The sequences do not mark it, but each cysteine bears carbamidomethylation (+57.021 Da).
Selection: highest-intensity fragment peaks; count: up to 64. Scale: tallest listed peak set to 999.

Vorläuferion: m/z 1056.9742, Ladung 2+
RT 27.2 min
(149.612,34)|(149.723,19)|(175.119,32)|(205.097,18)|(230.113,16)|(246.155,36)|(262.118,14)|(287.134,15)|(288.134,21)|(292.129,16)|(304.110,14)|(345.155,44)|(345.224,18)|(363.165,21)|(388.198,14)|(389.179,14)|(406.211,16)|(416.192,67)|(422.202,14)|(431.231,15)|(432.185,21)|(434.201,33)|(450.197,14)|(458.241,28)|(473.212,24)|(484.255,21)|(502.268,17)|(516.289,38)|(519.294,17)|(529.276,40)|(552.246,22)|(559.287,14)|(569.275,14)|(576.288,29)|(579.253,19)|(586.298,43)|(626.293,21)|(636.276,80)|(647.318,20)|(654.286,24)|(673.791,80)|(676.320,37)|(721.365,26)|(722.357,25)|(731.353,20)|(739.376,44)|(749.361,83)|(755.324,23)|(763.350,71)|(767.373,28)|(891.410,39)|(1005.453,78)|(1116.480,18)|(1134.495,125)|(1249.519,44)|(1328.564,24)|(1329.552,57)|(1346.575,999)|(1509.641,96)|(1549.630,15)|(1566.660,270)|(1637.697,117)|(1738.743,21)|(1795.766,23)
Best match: IGFGTAGYPDENQSCGNVAR (high, 99%)
Mods: only the fixed ones | Elemental formula: C88H133N27O32S | Precursor error: +0.4 ppm | Matched intensity: 79% | Bonds covered: 16 of 19 | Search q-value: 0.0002 | Precursor neutral mass: 2111.934 Da
Peak identities: 175.119 is y1; 205.097 is internal GF; 230.113 is internal GTA; 246.155 is y2; 262.118 is internal GFG; 287.134 is internal GTAG; 292.129 is internal AGY; 345.224 is y3; 363.165 is internal GFGT; 389.179 is internal AGYP; 458.241 is b5-H2O; 516.289 is y5; 529.276 is b6-H2O; 586.298 is b7-H2O; 673.791 is y12++; 676.320 is y6; 739.376 is a8; 749.361 is b8-H2O; 755.324 is y13++; 763.350 is y7; 767.373 is b8; 891.410 is y8; 1005.453 is y9; 1116.480 is y10-H2O; 1134.495 is y10; 1249.519 is y11; 1328.564 is y12-H2O; 1329.552 is y12-NH3; 1346.575 is y12; 1509.641 is y13; 1549.630 is y14-NH3; 1566.660 is y14; 1637.697 is y15; 1738.743 is y16; 1795.766 is y17

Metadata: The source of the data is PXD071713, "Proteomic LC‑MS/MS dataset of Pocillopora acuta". The biological source of the sample is Pocillopora acuta. Experimental condition: material: whole larvae (pool of 10); time: stage 4 settler. The peptides result from digestion with trypsin. Mass spectrometer Q Exactive HF, fragmentation HCD.